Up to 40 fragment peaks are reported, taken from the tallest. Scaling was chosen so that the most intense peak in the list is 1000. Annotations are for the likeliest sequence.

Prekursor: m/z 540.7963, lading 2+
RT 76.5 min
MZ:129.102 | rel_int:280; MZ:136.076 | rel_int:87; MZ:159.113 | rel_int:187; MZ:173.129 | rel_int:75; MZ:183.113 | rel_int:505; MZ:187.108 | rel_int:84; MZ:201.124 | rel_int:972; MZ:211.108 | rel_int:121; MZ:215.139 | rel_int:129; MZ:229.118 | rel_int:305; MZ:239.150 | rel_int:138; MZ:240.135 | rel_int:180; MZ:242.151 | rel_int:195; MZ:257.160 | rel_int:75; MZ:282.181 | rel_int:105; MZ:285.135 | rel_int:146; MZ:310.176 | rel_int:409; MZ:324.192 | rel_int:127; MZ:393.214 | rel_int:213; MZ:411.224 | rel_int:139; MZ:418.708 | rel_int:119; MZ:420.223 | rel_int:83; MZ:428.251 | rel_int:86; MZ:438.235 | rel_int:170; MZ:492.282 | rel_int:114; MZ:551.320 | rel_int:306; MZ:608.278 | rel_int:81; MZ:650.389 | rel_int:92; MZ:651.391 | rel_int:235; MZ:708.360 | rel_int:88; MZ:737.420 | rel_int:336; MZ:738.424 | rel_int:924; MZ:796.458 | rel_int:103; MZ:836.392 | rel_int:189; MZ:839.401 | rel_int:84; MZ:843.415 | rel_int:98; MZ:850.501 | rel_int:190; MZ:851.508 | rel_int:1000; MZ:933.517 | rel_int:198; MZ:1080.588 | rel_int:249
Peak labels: y4++ = 242.15 | y7 +EAL = 796.46 | y8 +H = 933.52 | b2 +FH = 285.14 | b7++ = 418.71 | precursor = 1080.59
Match: FHEALTHLL
How sure: 85%
Precursor error: +1.5 ppm
Matched intensity: 11%
Backbone bonds with an ion: 4 of 8
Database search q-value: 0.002
From protein: Polyunsaturated fatty acid lipoxygenase ALOX15B (ALOX15B, O15296)
Organism: Homo sapiens
Measured neutral mass: 1079.578 Da
Order not fixed by the main ion series: E3-L5, T6-H7
Probable second peptide in the scan: EVISVLQKY/2 at m/z 539.81, with b2 = 229.12 | y2 = 310.18 | y3 = 438.24 | y4 = 551.32 | y5 = 650.39 | y6 = 737.42 | y7 = 850.50

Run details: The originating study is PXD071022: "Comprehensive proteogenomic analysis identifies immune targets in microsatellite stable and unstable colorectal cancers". Taxonomy: Homo sapiens. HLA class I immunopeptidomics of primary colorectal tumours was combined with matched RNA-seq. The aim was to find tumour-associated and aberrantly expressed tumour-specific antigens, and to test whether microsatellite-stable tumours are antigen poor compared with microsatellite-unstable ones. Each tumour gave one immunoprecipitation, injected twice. No protease was added before measurement. The mass spectrometer used for acquisition was Orbitrap Ascend.